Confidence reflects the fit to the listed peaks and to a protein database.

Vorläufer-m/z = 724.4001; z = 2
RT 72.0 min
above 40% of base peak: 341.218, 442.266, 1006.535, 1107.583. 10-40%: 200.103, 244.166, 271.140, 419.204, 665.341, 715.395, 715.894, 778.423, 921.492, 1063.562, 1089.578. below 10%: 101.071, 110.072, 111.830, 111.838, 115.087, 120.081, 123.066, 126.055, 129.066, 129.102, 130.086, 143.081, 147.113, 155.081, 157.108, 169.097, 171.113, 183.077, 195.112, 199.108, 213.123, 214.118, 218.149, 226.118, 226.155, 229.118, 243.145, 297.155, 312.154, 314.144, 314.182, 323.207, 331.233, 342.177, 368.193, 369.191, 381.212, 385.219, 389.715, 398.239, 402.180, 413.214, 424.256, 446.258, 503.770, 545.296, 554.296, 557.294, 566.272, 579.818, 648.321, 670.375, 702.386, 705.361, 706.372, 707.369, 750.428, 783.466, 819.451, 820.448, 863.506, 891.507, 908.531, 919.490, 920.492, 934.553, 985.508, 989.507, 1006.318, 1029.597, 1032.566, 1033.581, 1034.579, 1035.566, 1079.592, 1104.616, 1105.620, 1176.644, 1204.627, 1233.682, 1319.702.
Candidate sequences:
1) RFDFVIIDTPPK: 99%
Mods: none | Formula: C69H106N16O18 | Matched intensity: 70% | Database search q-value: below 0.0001 | Species: Paracoccus denitrificans | Observed mass: 1446.786 Da | Order taken from the database: R1-D3
Assignments: 147.113 [y1 +K], 244.166 [y2 +P], 341.218 [y3 +P], 442.266 [y4 +T], 557.294 [y5 +D], 670.375 [y6 +I], 783.466 [y7 +I], 1029.597 [y9 +FV], 419.204 [b3 +RFD], 566.272 [b4 +F], 665.341 [b5 +V], 778.423 [b6 +I], 389.715 [b6 2+], 891.507 [b7 +I], 446.258 [b7 2+], 1006.535 [b8 +D], 503.770 [b8 2+], 1107.583 [b9 +T], 554.296 [b9 2+], 1204.627 [b10 +P], 129.102 [y1-H2O], 130.086 [y1-NH3], 226.155 [y2-H2O], 323.207 [y3-H2O], 424.256 [y4-H2O], 402.180 [b3-NH3], 989.507 [b8-NH3], 1089.578 [b9-H2O], 750.428 [a6], 1079.592 [a9], 1176.644 [a10], 715.395 [precursor-H2O 2+], 715.894 [precursor-NH3 2+], 171.113 [internal TP-CO], 195.112 [internal PP], 199.108 [internal TP], 229.118 [internal ID], 120.081 [imm. F]
Likely also present: AAAGAAITLDQMLAK (2+), giving 143.081 [b2], 214.118 [b3], 218.149 [y2], 271.140 [b4], 331.233 [y3], 342.177 [b5], 413.214 [b6], 705.361 [y6], 919.490 [y8]

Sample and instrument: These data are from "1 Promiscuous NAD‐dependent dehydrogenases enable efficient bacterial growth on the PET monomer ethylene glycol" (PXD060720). The sample under study is from Paracoccus denitrificans SD1. Sample conditions: material: cells. Digestion protease: trypsin. Fragmentation: HCD; instrument: Orbitrap Exploris 480.